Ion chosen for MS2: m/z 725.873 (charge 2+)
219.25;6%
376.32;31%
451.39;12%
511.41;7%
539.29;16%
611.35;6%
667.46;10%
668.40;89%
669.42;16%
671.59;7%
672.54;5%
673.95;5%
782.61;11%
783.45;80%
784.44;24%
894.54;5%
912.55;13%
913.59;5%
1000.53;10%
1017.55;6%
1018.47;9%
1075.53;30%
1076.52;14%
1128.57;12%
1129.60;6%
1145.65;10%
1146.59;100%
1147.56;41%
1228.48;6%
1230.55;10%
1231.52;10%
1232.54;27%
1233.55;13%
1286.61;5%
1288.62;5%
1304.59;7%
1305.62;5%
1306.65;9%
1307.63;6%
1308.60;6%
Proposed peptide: [iTRAQ8plex]-AYEDGC[Carbamidomethyl]K[iTRAQ8plex]
Certainty: 99%
Elemental formula: C48[13C]14H99N15[15N]2O20S | Monoisotopic mass: 1449.7383 Da | Share of listed intensity explained: 49% | Protein match: Stress-induced-phosphoprotein 1 (Stip1, O35814)
Peak labels:
219.25;6% = ?
376.32;31% = b1
451.39;12% = y1
511.41;7% = a2
539.29;16% = b2
611.35;6% = y2
667.46;10% = ?
668.40;89% = y3 or b3
669.42;16% = ?
671.59;7% = ?
672.54;5% = ?
673.95;5% = ?
782.61;11% = ?
783.45;80% = y4
784.44;24% = y4 iso1
894.54;5% = y5-H2O
912.55;13% = y5
913.59;5% = y5 iso1
1000.53;10% = b6
1017.55;6% = ?
1018.47;9% = ?
1075.53;30% = y6
1076.52;14% = y6 iso1
1128.57;12% = ?
1129.60;6% = ?
1145.65;10% = ?
1146.59;100% = ?
1147.56;41% = ?
1228.48;6% = ?
1230.55;10% = ?
1231.52;10% = ?
1232.54;27% = ?
1233.55;13% = ?
1286.61;5% = ?
1288.62;5% = ?
1304.59;7% = ?
1305.62;5% = ?
1306.65;9% = ?
1307.63;6% = ?
1308.60;6% = ?

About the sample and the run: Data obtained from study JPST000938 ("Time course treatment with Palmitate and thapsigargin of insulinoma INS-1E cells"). Sample organism: Rattus rattus. The sample: material: INS-1E insulinoma cells; strain: INS-1E. The peptides result from digestion with trypsin. Spectra from LTQ Orbitrap Velos, fragmentation method CID. Low-resolution MS/MS; allow 0.5 m/z on fragment masses.